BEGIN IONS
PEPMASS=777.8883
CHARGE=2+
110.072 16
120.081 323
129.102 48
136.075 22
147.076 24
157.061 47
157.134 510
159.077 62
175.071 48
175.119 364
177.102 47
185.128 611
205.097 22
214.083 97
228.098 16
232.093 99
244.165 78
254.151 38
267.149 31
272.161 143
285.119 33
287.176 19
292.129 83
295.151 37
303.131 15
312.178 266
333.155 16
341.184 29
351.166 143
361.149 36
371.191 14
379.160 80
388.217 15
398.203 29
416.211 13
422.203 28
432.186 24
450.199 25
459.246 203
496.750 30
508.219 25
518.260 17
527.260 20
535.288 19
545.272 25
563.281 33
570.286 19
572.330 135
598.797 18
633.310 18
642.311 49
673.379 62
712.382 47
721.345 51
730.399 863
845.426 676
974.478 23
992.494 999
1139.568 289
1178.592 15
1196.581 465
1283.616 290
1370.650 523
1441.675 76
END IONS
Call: LASSGFFDGTLFHR (99%)
Molecular formula: C72H103N19O20
Theoretical neutral mass: 1553.7627 Da
Precursor error: -0.4 ppm
Explained intensity: 94%
Bonds covered: 13 of 13
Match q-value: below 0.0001
Neutral mass: 1553.762 Da
Residues whose order the peaks leave open: none
Peaks accounted for:
175.119 → y1
312.178 → y2
459.246 → y3
572.330 → y4
673.379 → y5
730.399 → y6
845.426 → y7
992.494 → y8
496.750 → y8 2+
1139.568 → y9
570.286 → y9 2+
1196.581 → y10
598.797 → y10 2+
1283.616 → y11
642.311 → y11 2+
1370.650 → y12
1441.675 → y13
721.345 → y13 2+
185.128 → b2
272.161 → b3
416.211 → b5
563.281 → b6
295.151 → y2-NH3
712.382 → y6-H2O
974.478 → y8-H2O
633.310 → y11-H2O 2+
254.151 → b3-H2O
341.184 → b4-H2O
398.203 → b5-H2O
545.272 → b6-H2O
157.134 → a2
244.165 → a3
388.217 → a5
535.288 → a6
147.076 → internal SS-CO
157.061 → internal SS-H2O
159.077 → internal AS
175.071 → internal SS
177.102 → internal GF-CO
205.097 → internal GF
214.083 → internal SSG-H2O
232.093 → internal SSG
292.129 → internal SGF
303.131 → internal ASSG
379.160 → internal SSGF
110.072 → immonium H
120.081 → immonium F

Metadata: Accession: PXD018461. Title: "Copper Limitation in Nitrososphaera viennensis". The biological source of the sample is Nitrososphaera viennensis EN76. Conditions of this sample: strain: EN76; material: cells; treatment: copper limitation (TETA chelator); time: 13 days; extract: TRIzol protein extract. Enzymatic digestion was performed using trypsin. Data were collected on Q Exactive Plus. Processing: isotope clusters collapsed and converted to charge 1; other peaks left as measured.